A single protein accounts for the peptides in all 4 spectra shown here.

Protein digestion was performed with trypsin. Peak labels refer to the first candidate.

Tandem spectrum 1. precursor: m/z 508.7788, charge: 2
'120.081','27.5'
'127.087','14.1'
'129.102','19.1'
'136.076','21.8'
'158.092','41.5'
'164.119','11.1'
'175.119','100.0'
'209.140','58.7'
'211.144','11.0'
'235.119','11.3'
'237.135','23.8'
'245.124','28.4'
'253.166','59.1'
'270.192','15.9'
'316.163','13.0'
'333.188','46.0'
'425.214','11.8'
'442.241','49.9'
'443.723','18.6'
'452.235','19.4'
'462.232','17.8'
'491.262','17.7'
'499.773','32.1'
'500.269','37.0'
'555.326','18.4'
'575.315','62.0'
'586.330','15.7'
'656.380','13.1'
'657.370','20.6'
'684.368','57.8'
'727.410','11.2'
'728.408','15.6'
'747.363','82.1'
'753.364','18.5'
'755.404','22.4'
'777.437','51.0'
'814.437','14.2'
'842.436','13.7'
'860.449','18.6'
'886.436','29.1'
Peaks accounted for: 158.09: y1-NH3; 175.12: y1; 245.12: y2-NH3; 253.17: b2-NH3; 270.19: b2; 316.16: y3-NH3; 333.19: y3; 425.21: b4-NH3; 442.24: b4; 443.72: y8-NH3^2+; 452.24: y8^2+; 462.23: y4; 499.77: prec-H2O^2+; 500.27: prec-NH3^2+; 555.33: b5; 575.32: y5; 684.37: b6; 727.41: a7; 747.36: y7; 755.40: b7; 814.44: a8; 842.44: b8; 886.44: y8-NH3
Plausible peptides:
1. IRGDIEASR | confident

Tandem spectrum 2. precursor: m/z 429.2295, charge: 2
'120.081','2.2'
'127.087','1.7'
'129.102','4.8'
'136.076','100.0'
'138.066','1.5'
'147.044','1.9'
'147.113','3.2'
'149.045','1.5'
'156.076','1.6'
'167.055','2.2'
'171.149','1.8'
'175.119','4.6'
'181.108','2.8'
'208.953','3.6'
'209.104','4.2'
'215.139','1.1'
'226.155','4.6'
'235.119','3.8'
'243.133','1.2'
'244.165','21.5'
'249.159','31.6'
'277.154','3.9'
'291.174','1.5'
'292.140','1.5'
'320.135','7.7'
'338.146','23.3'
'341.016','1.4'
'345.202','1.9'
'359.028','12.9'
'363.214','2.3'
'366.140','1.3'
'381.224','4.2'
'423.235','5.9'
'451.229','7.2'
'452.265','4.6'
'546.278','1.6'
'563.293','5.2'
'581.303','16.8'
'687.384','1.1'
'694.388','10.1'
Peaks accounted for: 129.10: y1-H2O; 136.08: immonium Y; 147.11: y1; 181.11: internal AH-CO; 209.10: internal AH; 215.14: internal LE-CO; 226.16: y2-H2O; 235.12: internal HP; 243.13: internal LE; 244.17: y2; 249.16: a2; 277.15: b2; 320.14: internal EAH-H2O; 338.15: internal EAH; 363.21: y3-H2O; 381.22: y3; 451.23: internal LEAH; 452.27: y4; 563.29: y5-H2O; 581.30: y5; 694.39: y6
Plausible peptides:
1. YLEAHPK | confident

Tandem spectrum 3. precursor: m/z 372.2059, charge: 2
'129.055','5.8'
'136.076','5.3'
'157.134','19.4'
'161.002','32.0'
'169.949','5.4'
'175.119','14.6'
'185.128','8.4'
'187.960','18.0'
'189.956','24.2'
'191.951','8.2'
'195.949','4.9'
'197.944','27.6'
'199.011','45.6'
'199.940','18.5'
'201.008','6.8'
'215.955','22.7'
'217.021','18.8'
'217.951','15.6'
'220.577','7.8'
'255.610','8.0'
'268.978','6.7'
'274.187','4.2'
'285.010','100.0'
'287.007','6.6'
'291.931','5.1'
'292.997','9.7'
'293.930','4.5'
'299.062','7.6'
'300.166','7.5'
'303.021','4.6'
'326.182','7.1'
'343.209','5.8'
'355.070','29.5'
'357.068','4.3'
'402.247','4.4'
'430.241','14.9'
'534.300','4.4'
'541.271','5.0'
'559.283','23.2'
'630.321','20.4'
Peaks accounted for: 157.13: a2; 175.12: y1; 185.13: b2; 326.18: y3-NH3; 343.21: y3; 430.24: y4; 541.27: y5-H2O; 559.28: y5; 630.32: y6
Plausible peptides:
1. LAESPAR | confident

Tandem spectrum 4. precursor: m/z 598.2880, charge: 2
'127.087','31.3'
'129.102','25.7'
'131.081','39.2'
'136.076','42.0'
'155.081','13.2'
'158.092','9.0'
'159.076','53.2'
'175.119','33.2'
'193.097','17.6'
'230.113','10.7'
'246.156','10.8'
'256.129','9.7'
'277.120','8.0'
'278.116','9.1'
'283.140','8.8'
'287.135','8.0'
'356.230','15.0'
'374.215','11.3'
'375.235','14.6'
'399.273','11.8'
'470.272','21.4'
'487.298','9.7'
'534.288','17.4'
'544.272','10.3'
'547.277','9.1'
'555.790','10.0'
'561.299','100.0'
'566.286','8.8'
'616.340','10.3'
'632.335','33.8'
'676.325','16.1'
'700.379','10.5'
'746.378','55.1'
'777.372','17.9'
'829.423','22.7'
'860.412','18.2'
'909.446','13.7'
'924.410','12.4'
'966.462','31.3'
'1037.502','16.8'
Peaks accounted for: 131.08: a2; 136.08: immonium Y; 158.09: y1-NH3; 159.08: b2; 175.12: y1; 230.11: b3; 283.14: internal NAP; 287.14: b4; 544.27: y5-NH3; 561.30: y5; 632.34: y6; 746.38: y7; 909.45: y8; 966.46: y9; 1037.50: y10
Plausible peptides:
1. SAAGYNAPTTSR | confident

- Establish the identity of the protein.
  cystathionine gamma-lyase (PTSG_08968, F2ULU1, Salpingoeca rosetta).

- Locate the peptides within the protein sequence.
  YLEAHPK (270-276), IRGDIEASR (309-317), SAAGYNAPTTSR (445-456), LAESPAR (457-463).

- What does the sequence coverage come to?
  35 of 484 residues, which is 7%.